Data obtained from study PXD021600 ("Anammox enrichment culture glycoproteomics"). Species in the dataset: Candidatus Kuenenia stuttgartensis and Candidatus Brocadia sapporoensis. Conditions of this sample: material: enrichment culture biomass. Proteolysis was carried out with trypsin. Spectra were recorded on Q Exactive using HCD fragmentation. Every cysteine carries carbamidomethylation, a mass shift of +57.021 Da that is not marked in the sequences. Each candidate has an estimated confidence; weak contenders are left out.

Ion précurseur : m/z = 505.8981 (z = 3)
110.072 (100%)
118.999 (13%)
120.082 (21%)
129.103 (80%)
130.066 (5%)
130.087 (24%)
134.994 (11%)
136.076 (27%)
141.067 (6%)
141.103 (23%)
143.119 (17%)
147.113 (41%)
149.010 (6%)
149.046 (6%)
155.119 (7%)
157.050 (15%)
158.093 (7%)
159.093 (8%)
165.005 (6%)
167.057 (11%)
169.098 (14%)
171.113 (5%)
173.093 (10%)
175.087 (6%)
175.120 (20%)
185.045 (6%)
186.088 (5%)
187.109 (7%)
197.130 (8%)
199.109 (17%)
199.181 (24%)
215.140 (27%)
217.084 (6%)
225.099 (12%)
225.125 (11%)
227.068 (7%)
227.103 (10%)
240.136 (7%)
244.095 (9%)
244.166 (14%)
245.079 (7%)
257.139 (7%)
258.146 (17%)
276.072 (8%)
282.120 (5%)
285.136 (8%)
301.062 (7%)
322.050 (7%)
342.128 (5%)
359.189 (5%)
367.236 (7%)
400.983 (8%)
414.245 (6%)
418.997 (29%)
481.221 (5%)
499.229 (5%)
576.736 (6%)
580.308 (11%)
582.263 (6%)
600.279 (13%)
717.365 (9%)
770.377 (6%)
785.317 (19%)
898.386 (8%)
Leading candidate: APEDEDAAHGFTQK (0.90)
Elemental formula: C64H94N18O25 | Cleavages seen: 4 of 13 | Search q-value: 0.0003 | Taxon: Kuenenia stuttgartiensis | Stretches of unproven order: A1-P2, E3-A8, G10-Q13
Identified fragments: immonium H 110.072, immonium F 120.082, y1-H2O 129.103, y1-NH3 130.087, a2 141.103, y1 147.113, b2 169.098, y2-NH3 258.146, int. PED 342.128, y6++ 359.189, y5 580.308, y6 717.365